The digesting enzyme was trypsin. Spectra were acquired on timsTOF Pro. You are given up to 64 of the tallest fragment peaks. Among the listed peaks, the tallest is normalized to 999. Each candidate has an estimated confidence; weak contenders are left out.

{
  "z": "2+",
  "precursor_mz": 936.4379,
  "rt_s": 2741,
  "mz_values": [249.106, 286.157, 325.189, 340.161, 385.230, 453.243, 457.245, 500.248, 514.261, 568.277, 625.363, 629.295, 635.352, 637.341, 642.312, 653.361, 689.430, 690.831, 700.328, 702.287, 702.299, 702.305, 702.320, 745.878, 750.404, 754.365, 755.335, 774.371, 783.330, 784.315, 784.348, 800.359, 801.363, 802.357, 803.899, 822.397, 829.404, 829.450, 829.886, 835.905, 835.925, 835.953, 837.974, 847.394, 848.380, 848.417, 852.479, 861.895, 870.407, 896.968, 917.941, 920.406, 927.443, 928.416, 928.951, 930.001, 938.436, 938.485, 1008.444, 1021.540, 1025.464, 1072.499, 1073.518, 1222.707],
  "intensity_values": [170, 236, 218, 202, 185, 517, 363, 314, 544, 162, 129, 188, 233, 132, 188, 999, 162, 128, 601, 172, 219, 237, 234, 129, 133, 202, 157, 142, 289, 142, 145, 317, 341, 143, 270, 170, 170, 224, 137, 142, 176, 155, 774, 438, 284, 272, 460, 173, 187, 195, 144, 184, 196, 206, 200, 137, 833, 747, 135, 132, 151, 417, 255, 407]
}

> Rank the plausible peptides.
1. VWVDEGNPQFGEGPNLN (confidence 0.99)

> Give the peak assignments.
457.245  y4
514.261  y5
700.328  y7
847.394  y8
1072.499  y10
286.157  b2
385.230  b3
500.248  b4
629.295  b5
800.359  b7
1025.464  b9
783.330  b7-NH3
1008.444  b9-NH3
927.443  p-H2O^2+
325.189  internal-PNL
340.161  internal-NPQ

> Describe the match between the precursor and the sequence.
Expected m/z 936.4316; deviation +6.8 ppm.